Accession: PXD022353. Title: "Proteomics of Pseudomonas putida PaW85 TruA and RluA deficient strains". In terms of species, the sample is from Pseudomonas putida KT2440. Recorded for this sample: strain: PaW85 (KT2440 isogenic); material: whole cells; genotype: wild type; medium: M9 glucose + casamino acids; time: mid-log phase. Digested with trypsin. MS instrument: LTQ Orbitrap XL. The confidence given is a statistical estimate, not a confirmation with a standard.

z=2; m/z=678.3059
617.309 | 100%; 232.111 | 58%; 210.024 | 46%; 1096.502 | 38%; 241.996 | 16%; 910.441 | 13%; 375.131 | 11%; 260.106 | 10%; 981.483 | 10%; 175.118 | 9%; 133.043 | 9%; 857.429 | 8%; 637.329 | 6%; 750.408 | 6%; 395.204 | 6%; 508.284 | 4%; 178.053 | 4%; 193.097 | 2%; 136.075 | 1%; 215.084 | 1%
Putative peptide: C(cam)VDAC(cam)IEIGYR
Match confidence: 0.99
PTMs: carbamidomethylation on C1 and carbamidomethylation on C5
Chemical formula: C56H90N16O19S2
Precursor error: -2.7 ppm
Matched intensity: 51%
Cleavages seen: 8 of 10
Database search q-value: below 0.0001
From protein: Biotin carboxylase (accC, Q88QD6)
Taxon: Pseudomonas putida
Order taken from the database: C1-V2, G9-Y10
Annotation:
133.043	a1+
136.075	imm. Y
175.118	y1+
232.111	a2+
260.106	b2+
375.131	b3+
395.204	y3+
508.284	y4+
637.329	y5+
750.408	y6+
910.441	y7+
981.483	y8+
1096.502	y9+